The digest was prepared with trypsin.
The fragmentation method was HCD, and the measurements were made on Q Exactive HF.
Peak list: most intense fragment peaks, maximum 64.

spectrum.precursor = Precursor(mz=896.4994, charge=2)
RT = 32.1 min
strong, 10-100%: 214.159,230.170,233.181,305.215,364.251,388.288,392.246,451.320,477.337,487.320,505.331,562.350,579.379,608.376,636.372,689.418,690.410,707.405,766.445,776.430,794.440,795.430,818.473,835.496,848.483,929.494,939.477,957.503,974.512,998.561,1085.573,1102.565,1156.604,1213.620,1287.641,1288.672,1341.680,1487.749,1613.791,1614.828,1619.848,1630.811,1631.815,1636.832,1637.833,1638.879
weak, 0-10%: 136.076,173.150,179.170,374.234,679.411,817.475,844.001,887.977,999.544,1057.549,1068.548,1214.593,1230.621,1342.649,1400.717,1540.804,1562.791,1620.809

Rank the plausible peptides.
[TMTpro]-SIMASYQQQK[TMTpro]
Posterior probability: 0.99

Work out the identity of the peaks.
451.320 y1
579.379 y2
835.496 y4
998.561 y5
392.246 b1
505.331 b2
636.372 b3
707.405 b4
794.440 b5
957.503 b6
1213.620 b8
1341.680 b9
562.350 y2-NH3
690.410 y3-NH3
818.473 y4-NH3
487.320 b2-H2O
776.430 b5-H2O
364.251 a1
477.337 a2
608.376 a3
679.411 a4
766.445 a5
136.076 immonium Y
305.215 tag ion